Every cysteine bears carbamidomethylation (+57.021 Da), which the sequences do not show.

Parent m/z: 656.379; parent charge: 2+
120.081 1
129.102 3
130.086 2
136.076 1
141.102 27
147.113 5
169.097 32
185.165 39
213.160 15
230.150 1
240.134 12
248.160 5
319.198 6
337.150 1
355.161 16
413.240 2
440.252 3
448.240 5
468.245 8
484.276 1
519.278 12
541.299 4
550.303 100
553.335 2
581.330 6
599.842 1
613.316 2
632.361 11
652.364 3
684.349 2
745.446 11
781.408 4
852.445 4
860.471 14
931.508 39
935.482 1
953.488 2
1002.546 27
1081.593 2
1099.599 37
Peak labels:
147.11  y1
248.16  y2
319.20  y3
448.24  y4
519.28  y5
632.36  y6
745.45  y7
860.47  y8
931.51  y9
1002.55  y10
1099.60  y11
550.30  y11²⁺
599.84  y12²⁺
213.16  b2
129.10  y1-H2O
130.09  y1-NH3
230.15  y2-H2O
1081.59  y11-H2O
541.30  y11-H2O²⁺
185.17  a2
141.10  int(PA-CO)
169.10  int(PA)
240.13  int(PAA)
355.16  int(PAAD)
413.24  int(ADLL)
468.25  int(PAADL)
581.33  int(PAADLL)
Rank 1: IVPAADLLAEATK, probability 99%
PTMs: none
Theoretical neutral mass: 1310.7446 Da
Explained intensity: 94%
Measured neutral mass: 1310.743 Da
Residues the ladder does not order: none

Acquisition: Organism of origin: Methylocystis hydrogenophila. Sample details: strain: SC2; material: cells. Protease: trypsin. Mass spectrometer used: Q Exactive.